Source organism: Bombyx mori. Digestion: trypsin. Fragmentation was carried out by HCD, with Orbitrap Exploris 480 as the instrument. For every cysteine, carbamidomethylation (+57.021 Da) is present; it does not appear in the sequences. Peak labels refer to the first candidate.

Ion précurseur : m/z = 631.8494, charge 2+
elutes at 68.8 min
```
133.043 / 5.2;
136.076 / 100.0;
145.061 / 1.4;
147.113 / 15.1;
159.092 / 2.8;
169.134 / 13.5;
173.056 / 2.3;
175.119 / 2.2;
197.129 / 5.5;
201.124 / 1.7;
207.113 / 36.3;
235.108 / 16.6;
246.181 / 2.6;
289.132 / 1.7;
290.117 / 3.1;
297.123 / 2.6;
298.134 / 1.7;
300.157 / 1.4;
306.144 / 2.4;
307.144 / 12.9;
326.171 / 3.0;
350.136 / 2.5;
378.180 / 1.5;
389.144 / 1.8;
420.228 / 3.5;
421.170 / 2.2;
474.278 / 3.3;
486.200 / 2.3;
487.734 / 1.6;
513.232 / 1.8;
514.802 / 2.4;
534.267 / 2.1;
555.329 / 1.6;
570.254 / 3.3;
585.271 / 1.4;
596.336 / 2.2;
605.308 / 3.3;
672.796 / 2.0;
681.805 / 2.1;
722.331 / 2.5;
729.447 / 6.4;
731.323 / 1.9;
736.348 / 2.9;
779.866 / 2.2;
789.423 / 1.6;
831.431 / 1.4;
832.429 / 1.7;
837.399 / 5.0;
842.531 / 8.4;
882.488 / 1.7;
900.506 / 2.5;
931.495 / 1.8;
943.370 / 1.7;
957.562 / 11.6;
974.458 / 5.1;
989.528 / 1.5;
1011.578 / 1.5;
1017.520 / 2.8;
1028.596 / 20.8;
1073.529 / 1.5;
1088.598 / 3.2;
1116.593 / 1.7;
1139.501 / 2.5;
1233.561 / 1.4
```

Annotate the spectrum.
imm Y 136.08; y1+ 147.11; a2+ 207.11; b2+ 235.11; y2+ 246.18; int(ADL) 300.16; b3+ 306.14; int(YAD) 350.14; b4+ 421.17; y4+ 474.28; y9++ 514.80; y10++ 596.34; y6+ 729.45; b7+ 789.42; y7+ 842.53; y8+ 957.56; a9+ 989.53; y9-NH3+ 1011.58; b9+ 1017.52; y9+ 1028.60; a10+ 1088.60; b10+ 1116.59

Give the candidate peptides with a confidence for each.
1. AYADLVRPMVK | 0.99
Probable second peptide in the scan: GDYPVECVHTMANICK (3+, m/z 631.95): b2+ 173.06; y2+ 307.14; y3+ 420.23; y5+ 605.31; y6+ 736.35; y7+ 837.40; y8+ 974.46; y9+ 1073.53; y10+ 1233.56